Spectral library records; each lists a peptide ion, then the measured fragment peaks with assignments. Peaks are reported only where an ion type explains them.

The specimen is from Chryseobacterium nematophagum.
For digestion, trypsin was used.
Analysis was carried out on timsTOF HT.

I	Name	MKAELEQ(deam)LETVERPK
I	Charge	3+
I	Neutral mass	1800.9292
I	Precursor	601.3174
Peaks
314.169: 72 <internal AEL>
400.267: 118 <y3>
460.220: 79 <b4>
529.310: 409 <y4>
573.309: 79 <b5>
587.788: 90 <b10(2+)>
628.380: 315 <y5>
711.418: 62 <y6-18>
729.428: 999 <y6>
813.374: 114 <b7-18>
831.389: 499 <b7>
858.471: 708 <y7>
916.483: 146 <a8>
944.471: 111 <b8>
971.556: 160 <y8>
1100.599: 192 <y9>
1229.628: 67 <y10>
1324.708: 131 <y11-18>
1342.720: 220 <y11>
1471.766: 237 <y12>
1524.793: 159 <y13-18>
1542.807: 880 <y13>
1670.898: 601 <y14>
1801.938: 658 <prec>
Estimated confidence: 0.99

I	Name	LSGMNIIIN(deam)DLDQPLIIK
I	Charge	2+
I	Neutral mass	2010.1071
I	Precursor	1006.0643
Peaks
486.200: 118 <b5-17>
503.230: 236 <b5>
583.415: 213 <y5>
588.317: 164 <a6>
598.304: 129 <b6-18>
599.286: 122 <b6-17>
616.313: 420 <b6>
701.400: 72 <a7>
711.387: 43 <b7-18>
711.482: 62 <y6>
712.370: 104 <b7-17>
729.399: 330 <b7>
825.450: 80 <b8-17>
826.506: 115 <y7>
842.478: 122 <b8>
939.595: 41 <y8>
1054.619: 65 <y9>
1072.540: 42 <b10>
1169.645: 205 <y10>
1282.727: 162 <y11>
1395.810: 242 <y12>
1865.017: 36 <b17>
2011.127: 999 <prec>
Estimated confidence: 0.99